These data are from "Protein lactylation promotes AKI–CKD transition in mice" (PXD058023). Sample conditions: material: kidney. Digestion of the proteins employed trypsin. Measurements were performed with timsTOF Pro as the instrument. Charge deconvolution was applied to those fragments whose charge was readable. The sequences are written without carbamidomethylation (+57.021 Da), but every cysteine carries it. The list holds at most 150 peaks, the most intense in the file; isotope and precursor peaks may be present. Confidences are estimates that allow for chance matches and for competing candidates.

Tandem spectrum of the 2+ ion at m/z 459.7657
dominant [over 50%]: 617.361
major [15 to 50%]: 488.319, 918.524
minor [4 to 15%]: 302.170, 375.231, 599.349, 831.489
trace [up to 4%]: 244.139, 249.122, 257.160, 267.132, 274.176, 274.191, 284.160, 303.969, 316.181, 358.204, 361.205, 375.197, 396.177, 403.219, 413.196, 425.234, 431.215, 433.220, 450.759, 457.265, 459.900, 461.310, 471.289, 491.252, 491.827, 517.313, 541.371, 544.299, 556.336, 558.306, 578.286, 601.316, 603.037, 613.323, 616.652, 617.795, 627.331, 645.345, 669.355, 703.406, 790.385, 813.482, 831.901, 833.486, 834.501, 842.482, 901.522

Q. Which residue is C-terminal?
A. Arginine, written R.

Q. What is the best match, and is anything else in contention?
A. SK[hydroxyisobutyryl]EITVR (fairly confident, 90%)

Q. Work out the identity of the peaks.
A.
- 257.160: y2-17
- 274.176: a2
- 274.191: y2
- 284.160: b2-18
- 302.170: b2
- 358.204: y3-17
- 375.231: y3
- 403.219: a3
- 413.196: b3-18
- 431.215: b3
- 450.759: parent-18^2
- 457.265: internal K[hydroxyisobutyryl]EI
- 471.289: y4-17
- 488.319: y4
- 544.299: b4
- 599.349: y5-18
- 617.361: y5
- 627.331: b5-18
- 645.345: b5
- 813.482: y6-18
- 831.489: y6
- 918.524: parent

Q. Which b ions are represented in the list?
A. b2, b3, b4 and b5.